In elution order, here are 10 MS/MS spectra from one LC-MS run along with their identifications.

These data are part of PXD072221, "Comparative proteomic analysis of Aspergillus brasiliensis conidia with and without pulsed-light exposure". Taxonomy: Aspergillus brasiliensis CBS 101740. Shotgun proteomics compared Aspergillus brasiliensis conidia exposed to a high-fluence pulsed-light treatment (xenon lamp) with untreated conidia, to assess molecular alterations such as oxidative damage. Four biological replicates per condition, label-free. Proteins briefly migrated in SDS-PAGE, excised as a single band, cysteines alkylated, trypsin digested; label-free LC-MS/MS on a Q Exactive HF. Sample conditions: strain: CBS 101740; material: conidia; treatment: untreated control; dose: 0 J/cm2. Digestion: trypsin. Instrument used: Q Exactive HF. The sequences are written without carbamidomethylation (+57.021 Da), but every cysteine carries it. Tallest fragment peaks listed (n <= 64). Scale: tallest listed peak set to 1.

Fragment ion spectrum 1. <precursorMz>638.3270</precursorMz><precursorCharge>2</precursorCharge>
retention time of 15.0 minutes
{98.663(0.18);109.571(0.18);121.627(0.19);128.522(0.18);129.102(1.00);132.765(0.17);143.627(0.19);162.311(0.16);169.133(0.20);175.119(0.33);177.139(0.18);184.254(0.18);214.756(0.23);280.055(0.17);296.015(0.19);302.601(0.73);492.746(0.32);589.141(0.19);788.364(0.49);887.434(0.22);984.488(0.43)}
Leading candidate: KYPVDYTPHR
Estimated probability: 90%
Monoisotopic mass: 1274.6408 Da
Matched intensity: 29%
Neutral mass: 1274.639 Da
Peak identities: y1 175.119 | y8²⁺ 492.746 | y6 788.364 | y7 887.434 | y8 984.488

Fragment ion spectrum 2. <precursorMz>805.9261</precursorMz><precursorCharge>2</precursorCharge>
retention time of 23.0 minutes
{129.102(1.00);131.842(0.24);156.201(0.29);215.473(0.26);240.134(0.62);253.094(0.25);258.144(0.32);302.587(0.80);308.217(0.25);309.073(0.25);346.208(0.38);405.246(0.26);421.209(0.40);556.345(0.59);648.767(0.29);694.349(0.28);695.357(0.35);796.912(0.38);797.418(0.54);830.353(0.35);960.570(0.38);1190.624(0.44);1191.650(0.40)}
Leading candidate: EKYTEEFKPIAQK
Estimated probability: 90%
Monoisotopic mass: 1609.8352 Da
Matched intensity: 50%
Neutral mass: 1609.838 Da
Peak identities: y1-H2O 129.102 | b2-H2O 240.134 | b2 258.144 | y3 346.208 | b3 421.209 | y5 556.345 | prec-H2O²⁺ 796.912 | prec-NH3²⁺ 797.418 | y10 1190.624

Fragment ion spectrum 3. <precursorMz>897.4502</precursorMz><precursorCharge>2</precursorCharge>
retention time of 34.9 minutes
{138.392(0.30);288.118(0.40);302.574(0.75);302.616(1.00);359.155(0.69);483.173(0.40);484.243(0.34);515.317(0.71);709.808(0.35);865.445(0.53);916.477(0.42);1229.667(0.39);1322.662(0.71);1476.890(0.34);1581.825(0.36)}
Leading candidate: SEAAIYATAKDTLM[Oxidation]HR
Estimated probability: 90%
Monoisotopic mass: 1792.8778 Da
Matched intensity: 36%
Neutral mass: 1792.886 Da
Peak identities: b3 288.118 | b4 359.155 | prec-CH4SO²⁺ 865.445 | y7 916.477 | y11 1322.662

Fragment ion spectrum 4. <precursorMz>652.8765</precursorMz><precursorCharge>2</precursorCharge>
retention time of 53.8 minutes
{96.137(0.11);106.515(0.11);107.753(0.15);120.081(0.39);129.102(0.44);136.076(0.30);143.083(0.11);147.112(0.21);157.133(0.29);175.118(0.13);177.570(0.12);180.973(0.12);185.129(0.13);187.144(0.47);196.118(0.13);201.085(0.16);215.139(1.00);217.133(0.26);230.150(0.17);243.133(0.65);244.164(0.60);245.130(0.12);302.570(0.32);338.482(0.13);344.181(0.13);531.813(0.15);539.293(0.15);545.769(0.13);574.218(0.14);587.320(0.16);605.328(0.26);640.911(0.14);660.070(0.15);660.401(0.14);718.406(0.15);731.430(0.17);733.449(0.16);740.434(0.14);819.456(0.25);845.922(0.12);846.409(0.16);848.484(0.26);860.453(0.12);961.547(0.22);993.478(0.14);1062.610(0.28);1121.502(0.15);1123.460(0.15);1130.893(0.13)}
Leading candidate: LETLDFTKLPK
Estimated probability: 99%
Monoisotopic mass: 1303.7388 Da
Matched intensity: 41%
Neutral mass: 1303.738 Da
Peak identities: immonium F 120.081 | y1-H2O 129.102 | y1 147.112 | a2 215.139 | b2 243.133 | y2 244.164 | b3 344.181 | y9²⁺ 531.813 | y10-H2O²⁺ 587.320 | y6 733.449 | y7 848.484 | y9 1062.610

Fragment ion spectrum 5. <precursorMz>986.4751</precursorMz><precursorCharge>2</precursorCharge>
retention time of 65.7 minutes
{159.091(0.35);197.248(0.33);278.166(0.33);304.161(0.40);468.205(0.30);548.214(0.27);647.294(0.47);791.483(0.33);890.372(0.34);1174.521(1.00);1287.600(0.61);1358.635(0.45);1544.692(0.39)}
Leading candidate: EQAVWALGNIAGDSPQCR
Estimated probability: 90%
Monoisotopic mass: 1970.9269 Da
Matched intensity: 58%
Neutral mass: 1970.936 Da
Peak identities: immonium W 159.091 | y5 647.294 | y8 890.372 | y11 1174.521 | y12 1287.600 | y13 1358.635

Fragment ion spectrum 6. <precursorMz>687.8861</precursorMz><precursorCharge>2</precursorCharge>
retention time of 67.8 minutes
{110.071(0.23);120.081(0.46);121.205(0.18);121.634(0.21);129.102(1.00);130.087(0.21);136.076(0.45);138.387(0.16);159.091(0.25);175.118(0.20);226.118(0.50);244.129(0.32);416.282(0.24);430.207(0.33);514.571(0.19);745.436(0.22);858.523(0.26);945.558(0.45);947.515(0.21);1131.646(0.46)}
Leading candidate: DKWSLTLDGLVK
Estimated probability: 90%
Monoisotopic mass: 1373.7555 Da
Matched intensity: 65%
Neutral mass: 1373.758 Da
Peak identities: y1-H2O 129.102 | y1-NH3 130.087 | immonium W 159.091 | b2-H2O 226.118 | b2 244.129 | y4 416.282 | b3 430.207 | y7 745.436 | y8 858.523 | y9 945.558 | y10 1131.646

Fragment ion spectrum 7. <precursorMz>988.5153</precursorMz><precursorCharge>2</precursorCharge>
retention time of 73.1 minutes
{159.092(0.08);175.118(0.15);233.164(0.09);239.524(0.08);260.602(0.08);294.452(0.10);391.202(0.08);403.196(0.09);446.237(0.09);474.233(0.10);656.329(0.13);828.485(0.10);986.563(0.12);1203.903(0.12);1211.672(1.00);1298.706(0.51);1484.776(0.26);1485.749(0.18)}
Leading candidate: TATFAWSPGAASPLIATGTR
Estimated probability: 90%
Monoisotopic mass: 1975.0163 Da
Matched intensity: 72%
Neutral mass: 1975.016 Da
Peak identities: immonium W 159.092 | y1 175.118 | b4-H2O 403.196 | b5-H2O 474.233 | y8 828.485 | y10 986.563 | y13 1211.672 | y14 1298.706 | y15 1484.776

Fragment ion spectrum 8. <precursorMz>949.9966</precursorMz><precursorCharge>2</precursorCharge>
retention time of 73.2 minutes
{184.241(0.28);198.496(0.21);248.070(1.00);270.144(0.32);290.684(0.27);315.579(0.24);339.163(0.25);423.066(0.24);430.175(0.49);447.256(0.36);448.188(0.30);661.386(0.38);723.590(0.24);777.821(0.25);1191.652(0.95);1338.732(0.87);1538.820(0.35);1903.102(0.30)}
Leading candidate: SCISLFGSTATITIQATK
Estimated probability: 90%
Monoisotopic mass: 1897.9819 Da
Matched intensity: 64%
Neutral mass: 1897.979 Da
Peak identities: b2 248.070 | b4-H2O 430.175 | y4 447.256 | b4 448.188 | y6 661.386 | y12 1191.652 | y13 1338.732 | y15 1538.820

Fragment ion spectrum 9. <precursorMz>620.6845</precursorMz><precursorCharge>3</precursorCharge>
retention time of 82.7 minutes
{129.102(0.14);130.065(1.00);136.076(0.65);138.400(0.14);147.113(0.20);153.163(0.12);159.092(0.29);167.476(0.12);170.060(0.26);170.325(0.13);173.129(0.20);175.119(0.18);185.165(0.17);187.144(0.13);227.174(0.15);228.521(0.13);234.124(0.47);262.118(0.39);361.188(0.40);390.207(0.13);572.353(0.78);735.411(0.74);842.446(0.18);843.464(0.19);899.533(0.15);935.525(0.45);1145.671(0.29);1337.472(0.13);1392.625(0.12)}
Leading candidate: NFVVTGPPLSLYGLNLR
Estimated probability: 90%
Monoisotopic mass: 1859.0305 Da
Matched intensity: 52%
Neutral mass: 1859.032 Da
Peak identities: immonium Y 136.076 | y1 175.119 | a2 234.124 | b2 262.118 | b3 361.188 | y5 572.353 | y6 735.411 | y8 935.525 | y10 1145.671

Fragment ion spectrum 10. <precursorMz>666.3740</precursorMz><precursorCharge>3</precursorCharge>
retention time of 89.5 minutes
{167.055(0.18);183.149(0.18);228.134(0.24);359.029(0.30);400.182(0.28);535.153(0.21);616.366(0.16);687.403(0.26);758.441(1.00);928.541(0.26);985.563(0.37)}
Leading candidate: GDLNPLAALFGGIAAQEVLK
Estimated probability: 90%
Monoisotopic mass: 1996.0993 Da
Matched intensity: 75%
Neutral mass: 1996.100 Da
Peak identities: int(LN) 228.134 | b4 400.182 | y5 616.366 | y6 687.403 | y7 758.441 | y9 928.541 | y10 985.563